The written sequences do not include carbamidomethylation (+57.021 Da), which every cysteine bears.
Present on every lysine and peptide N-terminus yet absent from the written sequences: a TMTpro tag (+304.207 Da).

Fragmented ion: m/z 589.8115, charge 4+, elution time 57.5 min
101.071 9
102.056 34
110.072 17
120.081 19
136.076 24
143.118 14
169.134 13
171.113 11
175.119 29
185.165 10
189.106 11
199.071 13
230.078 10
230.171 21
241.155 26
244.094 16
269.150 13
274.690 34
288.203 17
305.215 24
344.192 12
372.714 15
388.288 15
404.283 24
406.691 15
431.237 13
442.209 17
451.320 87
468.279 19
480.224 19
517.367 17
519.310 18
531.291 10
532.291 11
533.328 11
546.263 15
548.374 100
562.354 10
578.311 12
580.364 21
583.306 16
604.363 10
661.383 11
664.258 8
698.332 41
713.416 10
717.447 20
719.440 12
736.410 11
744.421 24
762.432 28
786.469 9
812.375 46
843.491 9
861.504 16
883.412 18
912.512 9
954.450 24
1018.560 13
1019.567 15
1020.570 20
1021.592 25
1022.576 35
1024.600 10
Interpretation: YDDNAAVVIDQEGNPK
How sure: 0.99
Formula: C90[13C]14H164N22[15N]4O35
Calculated mass: 2355.2203 Da
Backbone bonds with an ion: 9 of 15
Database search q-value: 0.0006
From protein: Large ribosomal subunit protein uL14c (rpl14, P56792)
Taxon: Arabidopsis thaliana
Precursor neutral mass: 2355.217 Da
Fragment annotation:
imm Q 101.071
imm E 102.056
imm Y 136.076
y2^2+ 274.690
cleaved tag 305.215
y1 451.320
b1 468.279
y2 548.374
b2 583.306
b3 698.332
y4 719.440
b4 812.375
b5 883.412
b6 954.450

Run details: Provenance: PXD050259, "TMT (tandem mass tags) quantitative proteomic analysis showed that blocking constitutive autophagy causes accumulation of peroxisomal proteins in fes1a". Sample organism: Arabidopsis thaliana. Sample details: material: seedlings; medium: MS solid medium. The peptides come from proteins digested with trypsin. The instrument in this experiment was Q Exactive HF; ions were fragmented by HCD.